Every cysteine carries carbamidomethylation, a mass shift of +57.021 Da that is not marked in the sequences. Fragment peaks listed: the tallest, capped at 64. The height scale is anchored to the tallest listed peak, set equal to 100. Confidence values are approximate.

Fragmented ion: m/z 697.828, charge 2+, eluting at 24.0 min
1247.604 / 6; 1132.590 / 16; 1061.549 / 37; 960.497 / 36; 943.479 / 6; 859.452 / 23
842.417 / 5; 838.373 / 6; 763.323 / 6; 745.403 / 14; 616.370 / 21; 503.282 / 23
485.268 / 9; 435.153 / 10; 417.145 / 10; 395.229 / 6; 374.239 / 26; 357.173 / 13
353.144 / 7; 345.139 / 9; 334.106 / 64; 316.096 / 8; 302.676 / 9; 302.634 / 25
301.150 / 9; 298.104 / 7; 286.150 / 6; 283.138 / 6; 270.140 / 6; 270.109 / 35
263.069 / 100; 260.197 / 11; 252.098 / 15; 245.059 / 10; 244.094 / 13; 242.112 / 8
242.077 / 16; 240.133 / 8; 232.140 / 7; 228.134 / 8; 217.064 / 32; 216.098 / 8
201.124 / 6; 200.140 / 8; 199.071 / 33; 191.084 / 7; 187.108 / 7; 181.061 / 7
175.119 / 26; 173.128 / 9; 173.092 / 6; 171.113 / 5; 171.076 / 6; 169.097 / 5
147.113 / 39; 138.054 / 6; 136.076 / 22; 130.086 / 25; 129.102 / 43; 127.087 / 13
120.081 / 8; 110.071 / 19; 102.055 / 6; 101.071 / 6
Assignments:
  147.113 y1+ +K
  260.197 y2+ +I
  374.239 y3+ +N
  503.282 y4+ +E
  616.370 y5+ +L
  745.403 y6+ +E
  859.452 y7+ +N
  960.497 y8+ +T
  1061.549 y9+ +T
  1132.590 y10+ +A
  1247.604 y11+ +D
  263.069 b2+ +M[Oxidation]D
  334.106 b3+ +A
  435.153 b4+ +T
  129.102 y1-H2O+
  130.086 y1-NH3+
  485.268 y4-H2O+
  842.417 y7-NH3+
  943.479 y8-NH3+
  199.071 b2-CH4SO+
  245.059 b2-H2O+
  270.109 b3-CH4SO+
  316.096 b3-H2O+
  417.145 b4-H2O+
  173.092 internal AT
  200.140 internal NI-CO
  216.098 internal TN
  228.134 internal NI
  244.094 internal NE
  345.139 internal TNE
  102.055 imm E
ID: M[Oxidation]DATTNELENIK
Match confidence: 99%
Mods: oxidation on M1
Backbone bonds with an ion: 11 of 11
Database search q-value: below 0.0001
Protein match: Protein disulfide-isomerase (EmuJ_000094600, A0A087VY02)
Residues: 421-432
Protein's organism: Echinococcus multilocularis

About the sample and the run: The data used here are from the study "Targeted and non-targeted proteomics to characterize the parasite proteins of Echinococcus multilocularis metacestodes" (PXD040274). The material is from Echinococcus multilocularis. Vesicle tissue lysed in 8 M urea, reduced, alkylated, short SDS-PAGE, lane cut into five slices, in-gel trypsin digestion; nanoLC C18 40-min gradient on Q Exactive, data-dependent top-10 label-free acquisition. The sample: material: metacestode vesicle tissue; method: nanoLC C18, Q Exactive, data-dependent label-free. Proteins were proteolysed with trypsin. Peptides were fragmented with HCD.